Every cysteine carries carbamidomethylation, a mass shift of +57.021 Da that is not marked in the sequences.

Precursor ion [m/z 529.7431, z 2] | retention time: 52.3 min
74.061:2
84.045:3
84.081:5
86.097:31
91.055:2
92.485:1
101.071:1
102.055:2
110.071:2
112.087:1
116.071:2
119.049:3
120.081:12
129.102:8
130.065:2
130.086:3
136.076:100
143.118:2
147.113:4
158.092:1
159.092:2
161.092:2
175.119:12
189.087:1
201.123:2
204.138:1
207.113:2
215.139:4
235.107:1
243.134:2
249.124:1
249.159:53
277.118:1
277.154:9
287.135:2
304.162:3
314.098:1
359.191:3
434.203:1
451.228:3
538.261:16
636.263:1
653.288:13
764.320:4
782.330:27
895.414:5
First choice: YLEDSFER - 0.99
Matched intensity: 86% | Cleavages seen: 7 of 7 | Neutral mass: 1057.472 Da | Order not fixed by the main ion series: none
Explained peaks:
175.119 y1 +R
304.162 y2 +E
451.228 y3 +F
538.261 y4 +S
653.288 y5 +D
782.330 y6 +E
895.414 y7 +L
277.154 b2 +YL
158.092 y1-17
287.135 y2-17
434.203 y3-17
636.263 y5-17
764.320 y6-18
249.159 a2
207.113 int. SF-28
215.139 int. LE-28
235.107 int. SF
243.134 int. LE
249.124 int. FE-28
277.118 int. FE
84.045 E-18 immonium
86.097 L/I immonium
102.055 E immonium
112.087 R-17 immonium
120.081 F immonium
136.076 Y immonium

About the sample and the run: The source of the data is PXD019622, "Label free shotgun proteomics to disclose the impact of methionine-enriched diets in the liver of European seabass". This sample is of Dicentrarchus labrax origin. Sample conditions: material: liver; time: 85 days of feeding. Digested with trypsin. The mass spectrometer used for acquisition was Q Exactive.